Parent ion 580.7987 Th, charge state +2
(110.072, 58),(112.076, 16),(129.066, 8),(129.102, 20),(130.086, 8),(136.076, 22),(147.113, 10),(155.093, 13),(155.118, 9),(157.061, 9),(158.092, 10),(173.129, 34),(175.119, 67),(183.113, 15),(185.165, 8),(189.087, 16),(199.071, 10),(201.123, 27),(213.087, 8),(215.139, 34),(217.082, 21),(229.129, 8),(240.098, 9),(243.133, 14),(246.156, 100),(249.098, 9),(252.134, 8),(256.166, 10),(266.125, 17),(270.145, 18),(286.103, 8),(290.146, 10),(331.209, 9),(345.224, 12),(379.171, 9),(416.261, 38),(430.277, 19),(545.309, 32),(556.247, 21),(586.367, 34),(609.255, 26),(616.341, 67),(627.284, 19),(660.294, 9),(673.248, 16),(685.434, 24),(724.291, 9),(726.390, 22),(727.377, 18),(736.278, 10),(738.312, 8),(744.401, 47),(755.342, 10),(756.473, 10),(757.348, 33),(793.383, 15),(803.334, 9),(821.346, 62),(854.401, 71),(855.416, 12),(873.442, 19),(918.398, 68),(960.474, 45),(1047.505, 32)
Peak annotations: y1 +R 175.119; y2 +A 246.156; y3 +V 345.224; y4 +A 416.261; y5 +E 545.309; y6 +A 616.341; y7 +Q 744.401; y8 +E 873.442; y9 +S 960.474; y10 +S 1047.505; b2 +LS 201.123; y1-NH3 158.092; y2-NH3 229.129; y7-H2O 726.390; y7-NH3 727.377; b2-H2O 183.113; b3-H2O 270.145; a2 173.129; SE-CO internal 189.087; SE-H2O internal 199.071; SE internal 217.082
Shortlist:
  LSSEQAEAVAR, near certain, 99%
Molecular formula: C47H81N15O19
Error: -0.4 ppm
Share of listed intensity explained: 45%
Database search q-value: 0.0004

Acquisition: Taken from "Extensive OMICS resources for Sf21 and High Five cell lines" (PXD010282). The study covers Spodoptera frugiperda and Trichoplusia ni. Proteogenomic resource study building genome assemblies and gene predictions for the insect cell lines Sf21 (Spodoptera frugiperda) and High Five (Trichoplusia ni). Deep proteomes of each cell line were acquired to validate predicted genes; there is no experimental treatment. Experimental condition: strain: Sf21; material: cells; extract: tryptic peptides, high pH reversed-phase prefractionated; method: MaxQuant Andromeda peak list, HCD FTMS. Proteolytic enzyme: trypsin. Note that fragments of known charge are reported as if singly charged.